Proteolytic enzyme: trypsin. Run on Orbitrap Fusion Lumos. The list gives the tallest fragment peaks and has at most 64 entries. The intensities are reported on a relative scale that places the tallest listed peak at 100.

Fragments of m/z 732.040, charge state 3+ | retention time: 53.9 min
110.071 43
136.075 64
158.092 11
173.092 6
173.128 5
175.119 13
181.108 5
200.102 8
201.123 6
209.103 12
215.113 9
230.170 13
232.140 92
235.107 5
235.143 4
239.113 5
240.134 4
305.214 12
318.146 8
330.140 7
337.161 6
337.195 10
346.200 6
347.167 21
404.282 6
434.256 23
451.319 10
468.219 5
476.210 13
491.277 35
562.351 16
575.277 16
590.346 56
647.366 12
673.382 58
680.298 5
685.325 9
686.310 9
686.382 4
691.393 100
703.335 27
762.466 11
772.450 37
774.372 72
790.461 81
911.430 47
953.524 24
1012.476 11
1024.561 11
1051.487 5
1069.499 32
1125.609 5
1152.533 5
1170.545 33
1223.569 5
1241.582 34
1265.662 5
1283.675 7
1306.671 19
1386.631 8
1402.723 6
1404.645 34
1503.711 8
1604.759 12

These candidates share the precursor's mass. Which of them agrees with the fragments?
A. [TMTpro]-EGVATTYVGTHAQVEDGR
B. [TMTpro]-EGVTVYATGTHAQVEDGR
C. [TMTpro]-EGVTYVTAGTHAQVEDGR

Selected: B, [TMTpro]-EGVTVYATGTHAQVEDGR. Ion matches (b and y): 16 for A, 24 for B and 20 for C.

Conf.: secure
Ions assigned: imm. H = 110.071, imm. Y = 136.075, y1-NH3 = 158.092, int(AT) = 173.092, int(VT-CO) = 173.128, y1 = 175.119, int(HA-CO) = 181.108, int(AQ) = 200.102, int(VT) = 201.123, int(HA) = 209.103, y2-NH3 = 215.113, y2 = 232.140, int(YA) = 235.107, int(TH) = 239.113, cleaved tag = 305.214, y3-NH3 = 330.140, int(HAQ) = 337.161, y3 = 347.167, b1 = 434.256, y4 = 476.210, b2 = 491.277, a3 = 562.351, y5 = 575.277, b3 = 590.346, b4-H2O = 673.382, y6-H2O = 685.325, y6-NH3 = 686.310, b4 = 691.393, y6 = 703.335, a5 = 762.466, b5-H2O = 772.450, y7 = 774.372, b5 = 790.461, y8 = 911.430, b6 = 953.524, y9 = 1012.476, b7 = 1024.561, y10-H2O = 1051.487, y10 = 1069.499, b8 = 1125.609, y11-H2O = 1152.533, y11 = 1170.545, y12-H2O = 1223.569, y12 = 1241.582, b10-H2O = 1265.662, b10 = 1283.675, y13-H2O = 1386.631, b11-H2O = 1402.723, y13 = 1404.645, y14 = 1503.711, y15 = 1604.759